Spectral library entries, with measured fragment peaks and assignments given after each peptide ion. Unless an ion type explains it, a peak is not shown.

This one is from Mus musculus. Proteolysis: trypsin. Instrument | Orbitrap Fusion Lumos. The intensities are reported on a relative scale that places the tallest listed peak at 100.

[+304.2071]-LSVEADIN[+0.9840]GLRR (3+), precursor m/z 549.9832
175.119 : 41.9 <y1>
305.214 : 13.7 <cleaved tag>
418.298 : 25.9 <b1>
484.299 : 15.7 <y4-NH3>
487.320 : 7.6 <b2-H2O>
501.325 : 100.0 <y4>
505.330 : 28.9 <b2>
586.388 : 7.5 <b3-H2O>
599.326 : 22.1 <y5-NH3>
604.399 : 26.5 <b3>
615.826 : 7.4 <y11^2+>
616.351 : 10.0 <y5>
729.436 : 67.5 <y6>
733.441 : 24.8 <b4>
804.478 : 5.7 <b5>
827.440 : 8.6 <y7-NH3>
844.465 : 5.2 <y7>
898.477 : 7.8 <y8-NH3>
915.500 : 17.7 <y8>
919.504 : 37.5 <b6>
1027.520 : 7.3 <y9-NH3>
1147.615 : 14.1 <b8>
1212.632 : 5.1 <y11-H2O>
1213.621 : 9.4 <y11-NH3>
1473.809 : 7.5 <b11>
Confidence in the match: 99%

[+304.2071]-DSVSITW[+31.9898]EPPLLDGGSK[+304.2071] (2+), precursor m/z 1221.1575
320.121 : 10.4 <internal TW[+31.9898]>
420.241 : 47.1 <b1>
451.319 : 23.5 <y1>
507.273 : 37.8 <b2>
538.352 : 13.1 <y2>
578.346 : 11.6 <a3>
595.376 : 16.3 <y3>
606.342 : 32.1 <b3>
652.394 : 65.1 <y4>
675.358 : 14.9 <b4-H2O>
693.374 : 48.3 <b4>
767.419 : 24.3 <y5>
806.455 : 22.6 <b5>
880.504 : 29.5 <y6>
907.505 : 17.4 <b6>
1090.645 : 14.8 <y8>
1125.581 : 16.3 <b7>
1187.696 : 100.0 <y9>
1254.617 : 50.3 <b8>
1316.742 : 12.3 <y10>
1351.659 : 15.7 <b9>
Confidence in the match: 90%

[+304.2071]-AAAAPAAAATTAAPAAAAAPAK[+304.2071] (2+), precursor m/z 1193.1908
169.097 : 5.0 <internal AP>
240.134 : 9.1 <internal AAP>
305.213 : 9.0 <cleaved tag>
311.171 : 8.0 <internal AAAP>
348.256 : 4.2 <a1>
376.251 : 22.9 <b1>
382.207 : 11.2 <internal PAAAA>
447.288 : 25.1 <b2>
451.319 : 26.0 <y1>
453.244 : 10.1 <internal PAAAAA>
490.330 : 4.9 <a3>
518.325 : 52.8 <b3>
522.356 : 5.0 <y2>
561.367 : 6.1 <a4>
589.361 : 81.9 <b4>
619.409 : 100.0 <y3>
690.446 : 25.5 <y4>
757.451 : 11.2 <b6>
761.480 : 11.8 <y5>
800.498 : 4.2 <a7>
828.489 : 16.0 <b7>
832.519 : 13.4 <y6>
899.526 : 15.1 <b8>
903.554 : 7.2 <y7>
970.562 : 18.3 <b9>
974.585 : 4.1 <y8>
1071.638 : 37.3 <y9>
1142.681 : 6.9 <y10>
1172.657 : 5.5 <b11>
1213.713 : 5.5 <y11>
1225.683 : 5.4 <b12-H2O>
1243.693 : 10.8 <b12>
1314.734 : 21.6 <b13>
Confidence in the match: 99%

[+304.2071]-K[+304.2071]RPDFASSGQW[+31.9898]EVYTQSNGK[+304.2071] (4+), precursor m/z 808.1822
136.075 : 24.9 <immonium Y>
230.113 : 5.4 <internal TQ>
305.214 : 12.4 <cleaved tag>
451.319 : 24.5 <y1>
508.341 : 31.2 <y2>
605.357 : 6.3 <y3-NH3>
622.384 : 20.6 <y3>
692.388 : 7.0 <y4-NH3>
709.415 : 38.5 <y4>
820.448 : 9.3 <y5-NH3>
837.471 : 6.8 <y5>
1101.583 : 6.0 <y7>
1105.695 : 18.0 <b4>
1554.886 : 6.6 <b9>
1654.950 : 12.8 <a10>
1682.947 : 30.6 <b10>
1873.016 : 17.0 <a11>
1901.013 : 45.0 <b11>
2002.061 : 35.5 <a12>
2013.031 : 4.7 <b12-NH3>
2030.057 : 100.0 <b12>
2101.128 : 12.6 <a13>
2129.123 : 16.4 <b13>
2292.183 : 4.7 <b14>
Confidence in the match: 85%